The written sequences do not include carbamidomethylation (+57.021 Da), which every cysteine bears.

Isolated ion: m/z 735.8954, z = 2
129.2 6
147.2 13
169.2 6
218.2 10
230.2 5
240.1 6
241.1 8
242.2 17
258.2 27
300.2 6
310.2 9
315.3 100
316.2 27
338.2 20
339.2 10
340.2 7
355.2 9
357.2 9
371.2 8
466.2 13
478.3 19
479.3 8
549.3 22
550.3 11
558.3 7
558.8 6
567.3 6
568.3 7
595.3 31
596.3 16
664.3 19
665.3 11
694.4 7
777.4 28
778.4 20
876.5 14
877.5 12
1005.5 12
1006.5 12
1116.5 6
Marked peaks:
147.2  y1
218.2  y2
315.3  y3
478.3  y4
549.3  y5
664.3  y6
777.4  y7
876.5  y8
1005.5  y9
338.2  b3
466.2  b4
595.3  b5
694.4  b6
129.2  y1-18
1116.5  y10-17
558.3  y10-18^2
310.2  a3
479.3  y4 iso1
596.3  b5 iso1
665.3  y6 iso1
Putative IDs:
1. [-17.0265]-QLIQEVLDAYPAK (confidence 0.99)
Modifications: cyclisation to pyroglutamate on the N-terminus; Intensity explained: 63%; From protein: Nitrogenase protein alpha chain (nifD, O84929); Position in protein: 11-23; Order taken from the database: Q1-I3

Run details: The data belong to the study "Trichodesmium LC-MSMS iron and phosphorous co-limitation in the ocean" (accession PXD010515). The analysed material came from Trichodesmium erythraeum IMS101. Sample details: strain: IMS101. Enzyme: trypsin. The measurements were made on Orbitrap Fusion. Fragments were measured at unit resolution, so match them within 0.5 m/z.